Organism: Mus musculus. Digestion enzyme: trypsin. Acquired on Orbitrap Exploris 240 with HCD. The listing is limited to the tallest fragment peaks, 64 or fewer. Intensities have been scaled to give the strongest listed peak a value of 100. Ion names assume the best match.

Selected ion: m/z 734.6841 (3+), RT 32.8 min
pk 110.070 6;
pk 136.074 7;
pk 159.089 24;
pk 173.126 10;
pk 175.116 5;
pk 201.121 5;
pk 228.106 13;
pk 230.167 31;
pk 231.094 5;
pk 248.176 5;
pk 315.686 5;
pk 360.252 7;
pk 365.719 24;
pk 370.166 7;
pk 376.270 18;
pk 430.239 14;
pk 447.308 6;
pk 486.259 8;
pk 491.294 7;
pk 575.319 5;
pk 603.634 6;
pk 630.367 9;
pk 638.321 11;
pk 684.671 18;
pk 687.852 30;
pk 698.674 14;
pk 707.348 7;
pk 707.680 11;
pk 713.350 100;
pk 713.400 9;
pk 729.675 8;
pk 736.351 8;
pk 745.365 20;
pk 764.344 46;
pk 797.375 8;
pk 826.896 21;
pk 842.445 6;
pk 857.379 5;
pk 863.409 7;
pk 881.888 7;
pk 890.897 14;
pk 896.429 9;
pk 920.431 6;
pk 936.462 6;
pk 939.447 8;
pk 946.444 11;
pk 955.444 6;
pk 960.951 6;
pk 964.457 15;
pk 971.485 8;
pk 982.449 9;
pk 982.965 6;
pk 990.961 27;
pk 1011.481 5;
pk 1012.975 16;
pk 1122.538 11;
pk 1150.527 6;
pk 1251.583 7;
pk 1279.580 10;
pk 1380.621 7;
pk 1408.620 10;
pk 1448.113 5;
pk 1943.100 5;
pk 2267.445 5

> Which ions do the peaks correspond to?
136.074 -> imm Y, 159.089 -> imm W, 173.126 -> a2, 201.121 -> b2, 230.167 -> whole tag, 315.686 -> y3-NH3^2, 376.270 -> y1, 486.259 -> b4, 491.294 -> y2, 630.367 -> y3-NH3, 713.350 -> parent-CH4SO^3, 736.351 -> a6, 764.344 -> b6, 863.409 -> b7, 936.462 -> a8, 946.444 -> b8-H2O, 964.457 -> b8, 1122.538 -> a9, 1150.527 -> b9, 1251.583 -> a10, 1279.580 -> b10, 1380.621 -> a11, 1408.620 -> b11

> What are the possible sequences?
{"VTERYDVTWEEM[+15.9949]RDK[+229.1629]": "almost certain, 99%"}

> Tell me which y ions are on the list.
y1 and y2.

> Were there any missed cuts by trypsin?
2 found, after R4 and R13.